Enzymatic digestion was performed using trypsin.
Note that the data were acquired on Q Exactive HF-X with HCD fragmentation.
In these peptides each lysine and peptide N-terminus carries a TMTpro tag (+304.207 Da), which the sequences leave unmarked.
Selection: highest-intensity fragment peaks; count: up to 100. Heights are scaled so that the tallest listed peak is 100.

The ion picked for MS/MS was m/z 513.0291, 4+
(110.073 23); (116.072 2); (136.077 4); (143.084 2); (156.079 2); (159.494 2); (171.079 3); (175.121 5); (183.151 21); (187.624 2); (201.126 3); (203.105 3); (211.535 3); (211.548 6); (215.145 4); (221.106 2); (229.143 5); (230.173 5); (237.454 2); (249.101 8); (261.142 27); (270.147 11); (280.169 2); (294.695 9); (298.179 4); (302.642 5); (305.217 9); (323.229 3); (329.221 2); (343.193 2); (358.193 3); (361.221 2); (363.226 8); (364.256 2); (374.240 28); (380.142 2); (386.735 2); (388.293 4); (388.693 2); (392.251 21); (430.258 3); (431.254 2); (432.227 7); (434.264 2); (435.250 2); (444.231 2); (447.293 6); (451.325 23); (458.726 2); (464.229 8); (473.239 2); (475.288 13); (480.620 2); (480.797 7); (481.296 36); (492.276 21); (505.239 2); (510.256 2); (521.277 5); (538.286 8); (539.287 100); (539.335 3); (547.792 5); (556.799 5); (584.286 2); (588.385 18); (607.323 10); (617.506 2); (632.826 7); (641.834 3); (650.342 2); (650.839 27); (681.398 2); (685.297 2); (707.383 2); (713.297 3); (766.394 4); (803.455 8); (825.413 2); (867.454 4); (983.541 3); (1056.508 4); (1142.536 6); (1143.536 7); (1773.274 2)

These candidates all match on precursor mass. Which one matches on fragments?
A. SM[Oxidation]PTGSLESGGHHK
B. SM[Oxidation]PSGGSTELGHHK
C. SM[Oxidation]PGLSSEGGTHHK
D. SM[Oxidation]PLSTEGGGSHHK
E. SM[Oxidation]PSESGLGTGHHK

(D)
Matched fragment ions of the b and y series: 7 for A, 7 for B, 7 for C, 13 for D and 7 for E.

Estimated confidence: very high, 99%
Peak labels: 110.07 immonium H; 201.13 int LS; 280.17 int PLS-H2O; 294.70 y2++; 298.18 int PLS; 305.22 tag ion; 363.23 y3++; 364.26 a1; 392.25 b1; 435.25 y5++; 451.33 y1; 475.29 b2-CH4SO; 492.28 y7++; 521.28 b2-H2O; 539.29 b2; 547.79 y8-H2O++; 556.80 y8++; 588.39 y2; 607.32 y9++; 641.83 y10-H2O++; 650.84 y10++; 707.38 y11++; 983.54 y7